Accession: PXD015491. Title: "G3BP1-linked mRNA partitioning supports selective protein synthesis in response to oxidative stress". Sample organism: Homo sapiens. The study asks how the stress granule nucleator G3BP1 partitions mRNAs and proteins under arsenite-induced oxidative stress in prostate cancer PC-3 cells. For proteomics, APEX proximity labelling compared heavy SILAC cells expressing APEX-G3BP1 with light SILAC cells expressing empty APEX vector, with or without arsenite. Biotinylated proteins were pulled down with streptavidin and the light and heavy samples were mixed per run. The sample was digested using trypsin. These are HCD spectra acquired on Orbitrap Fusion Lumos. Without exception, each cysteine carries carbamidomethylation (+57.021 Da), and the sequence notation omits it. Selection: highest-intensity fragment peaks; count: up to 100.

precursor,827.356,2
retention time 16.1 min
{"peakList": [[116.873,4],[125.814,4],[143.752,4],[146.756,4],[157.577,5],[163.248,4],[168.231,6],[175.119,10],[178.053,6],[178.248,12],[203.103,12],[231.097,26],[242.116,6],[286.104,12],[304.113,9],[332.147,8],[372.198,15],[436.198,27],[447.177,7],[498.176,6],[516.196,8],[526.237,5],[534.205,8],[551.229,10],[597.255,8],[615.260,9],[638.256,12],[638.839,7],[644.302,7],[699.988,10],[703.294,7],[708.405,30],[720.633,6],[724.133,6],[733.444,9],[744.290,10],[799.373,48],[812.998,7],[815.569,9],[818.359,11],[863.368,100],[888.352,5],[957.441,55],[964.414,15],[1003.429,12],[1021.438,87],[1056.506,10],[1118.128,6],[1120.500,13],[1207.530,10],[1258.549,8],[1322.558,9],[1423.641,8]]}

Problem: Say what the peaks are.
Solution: [(175.12, "y1"), (436.20, "y4"), (551.23, "y5"), (638.26, "y6"), (863.37, "y8"), (964.41, "y9"), (1021.44, "y10"), (1120.50, "y11"), (1207.53, "y12"), (1322.56, "y13"), (231.10, "b2"), (332.15, "b3"), (447.18, "b4"), (534.21, "b5"), (372.20, "y4-64"), (799.37, "y8-64"), (957.44, "y10-64"), (1003.43, "y10-18"), (1056.51, "y11-64"), (516.20, "b5-18"), (615.26, "b6-18"), (203.10, "a2"), (818.36, "precursor-18^2+"), (286.10, "internal-TDS-18"), (304.11, "internal-TDS")]

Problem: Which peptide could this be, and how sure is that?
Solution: TETDSVGTPQSN(+0.98)GGM(+15.99)R, confident, 99%